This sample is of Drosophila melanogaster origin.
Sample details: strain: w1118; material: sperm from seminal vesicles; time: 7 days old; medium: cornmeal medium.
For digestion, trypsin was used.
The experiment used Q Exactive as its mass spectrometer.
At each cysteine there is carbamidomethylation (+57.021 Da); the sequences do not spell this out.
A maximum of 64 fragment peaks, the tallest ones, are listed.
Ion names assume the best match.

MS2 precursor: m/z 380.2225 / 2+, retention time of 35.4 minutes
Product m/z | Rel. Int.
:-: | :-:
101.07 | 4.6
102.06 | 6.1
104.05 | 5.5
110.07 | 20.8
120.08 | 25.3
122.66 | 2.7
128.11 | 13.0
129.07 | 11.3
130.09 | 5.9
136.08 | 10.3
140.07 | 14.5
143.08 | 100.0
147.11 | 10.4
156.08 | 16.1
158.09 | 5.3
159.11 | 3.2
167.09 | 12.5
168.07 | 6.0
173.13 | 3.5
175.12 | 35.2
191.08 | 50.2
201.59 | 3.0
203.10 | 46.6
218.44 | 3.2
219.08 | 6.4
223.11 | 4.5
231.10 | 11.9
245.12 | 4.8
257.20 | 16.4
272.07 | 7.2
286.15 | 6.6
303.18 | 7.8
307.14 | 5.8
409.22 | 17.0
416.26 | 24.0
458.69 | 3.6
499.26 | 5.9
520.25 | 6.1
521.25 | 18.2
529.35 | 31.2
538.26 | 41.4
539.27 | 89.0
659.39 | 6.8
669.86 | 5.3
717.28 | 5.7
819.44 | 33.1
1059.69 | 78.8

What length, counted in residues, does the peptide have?
7 residues in total.

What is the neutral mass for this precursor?
Using (m/z − 1.00728) × 2, the mass is 758.430 Da.

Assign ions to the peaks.
102.06 imm(E); 158.09 y1-NH3; 175.12 y1; 203.10 a2; 231.10 b2; 416.26 y4; 529.35 y5

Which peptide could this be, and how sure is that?
TEIAGIR (90%)